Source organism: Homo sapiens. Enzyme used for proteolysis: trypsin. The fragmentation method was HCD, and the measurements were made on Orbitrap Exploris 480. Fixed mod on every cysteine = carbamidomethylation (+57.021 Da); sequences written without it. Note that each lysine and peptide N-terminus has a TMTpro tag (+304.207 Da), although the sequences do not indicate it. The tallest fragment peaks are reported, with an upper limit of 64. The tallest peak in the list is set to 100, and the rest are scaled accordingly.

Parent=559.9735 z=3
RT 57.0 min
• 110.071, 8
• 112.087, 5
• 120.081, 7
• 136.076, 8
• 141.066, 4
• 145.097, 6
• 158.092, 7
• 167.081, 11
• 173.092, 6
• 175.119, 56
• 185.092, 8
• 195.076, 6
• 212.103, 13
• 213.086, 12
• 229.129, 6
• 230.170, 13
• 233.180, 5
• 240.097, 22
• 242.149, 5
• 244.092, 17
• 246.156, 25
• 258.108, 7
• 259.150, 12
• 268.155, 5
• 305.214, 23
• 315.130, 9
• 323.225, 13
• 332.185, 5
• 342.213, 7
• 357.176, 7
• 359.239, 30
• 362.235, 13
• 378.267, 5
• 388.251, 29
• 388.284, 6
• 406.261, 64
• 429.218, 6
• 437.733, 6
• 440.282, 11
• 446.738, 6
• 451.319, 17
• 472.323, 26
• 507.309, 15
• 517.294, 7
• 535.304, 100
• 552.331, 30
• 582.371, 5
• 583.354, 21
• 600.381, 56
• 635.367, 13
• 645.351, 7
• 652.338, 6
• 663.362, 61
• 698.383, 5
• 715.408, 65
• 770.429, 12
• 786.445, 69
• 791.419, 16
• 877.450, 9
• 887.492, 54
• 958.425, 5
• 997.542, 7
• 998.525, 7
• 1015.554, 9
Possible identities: {"TEQQTADQLLAR": "very high"}
Modifications: only the fixed ones | Elemental formula: C64[13C]7H121N19[15N]2O25 | Calculated monoisotopic mass: 1676.9018 Da | Precursor error: -1.9 ppm | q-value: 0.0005 | Protein: Laminin subunit gamma-1 (LAMC1, P11047) | Residues: 1330-1341 | Species: Homo sapiens
What each peak is: 112.09 is immonium R-NH3, 145.10 is TA-CO internal, 158.09 is y1-NH3, 173.09 is TA internal, 175.12 is y1, 229.13 is y2-NH3, 240.10 is EQ-H2O internal, 242.15 is QL internal, 244.09 is DQ internal, 246.16 is y2, 258.11 is EQ internal, 305.21 is whole tag, 315.13 is ADQ internal, 342.21 is y3-NH3, 357.18 is DQL internal, 359.24 is y3, 378.27 is a1, 406.26 is b1, 472.32 is y4, 507.31 is a2, 517.29 is b2-H2O, 535.30 is b2, 583.35 is y5-NH3, 600.38 is y5, 635.37 is a3, 645.35 is b3-H2O, 663.36 is b3, 698.38 is y6-NH3, 715.41 is y6, 786.45 is y7, 791.42 is b4, 887.49 is y8, 997.54 is y9-H2O, 998.53 is y9-NH3, 1015.55 is y9